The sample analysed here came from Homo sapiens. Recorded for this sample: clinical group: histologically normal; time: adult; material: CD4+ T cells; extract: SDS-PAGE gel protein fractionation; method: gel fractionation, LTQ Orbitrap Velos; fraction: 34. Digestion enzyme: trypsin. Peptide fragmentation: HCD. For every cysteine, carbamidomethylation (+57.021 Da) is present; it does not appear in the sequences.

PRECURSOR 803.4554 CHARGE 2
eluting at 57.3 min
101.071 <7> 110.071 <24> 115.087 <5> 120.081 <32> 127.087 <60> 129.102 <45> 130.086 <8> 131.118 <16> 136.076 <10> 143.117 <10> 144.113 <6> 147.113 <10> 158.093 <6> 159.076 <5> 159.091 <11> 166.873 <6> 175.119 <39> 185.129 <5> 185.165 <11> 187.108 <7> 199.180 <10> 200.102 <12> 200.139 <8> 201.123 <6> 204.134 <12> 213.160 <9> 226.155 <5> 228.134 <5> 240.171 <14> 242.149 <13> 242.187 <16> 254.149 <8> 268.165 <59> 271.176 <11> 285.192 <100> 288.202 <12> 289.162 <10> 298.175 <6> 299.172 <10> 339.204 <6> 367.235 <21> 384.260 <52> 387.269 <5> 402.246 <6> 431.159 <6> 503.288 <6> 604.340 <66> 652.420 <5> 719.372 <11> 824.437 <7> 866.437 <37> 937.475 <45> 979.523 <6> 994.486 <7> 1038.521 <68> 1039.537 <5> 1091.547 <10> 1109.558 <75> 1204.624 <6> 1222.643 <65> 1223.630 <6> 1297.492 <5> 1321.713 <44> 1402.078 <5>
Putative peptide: [+43.0058]-LKVLATAFDTTLGGR
Confidence in the match: 0.99
Molecular formula: C71H120N20O22
Peak annotations: {"imm(F)": 120.081, "a1": 129.102, "y1-NH3": 158.093, "y1": 175.119, "int(LA)": 185.129, "int(VL-CO)": 185.165, "int(VL)": 213.160, "int(LGG)": 228.134, "b2-NH3": 268.165, "b2": 285.192, "y3": 289.162, "b3-NH3": 367.235, "b3": 384.260, "y4": 402.246, "y5": 503.288, "y6": 604.340, "y7": 719.372, "y8": 866.437, "y9": 937.475, "y10": 1038.521, "y11-H2O": 1091.547, "y11": 1109.558, "y12-H2O": 1204.624, "y12": 1222.643, "y13": 1321.713}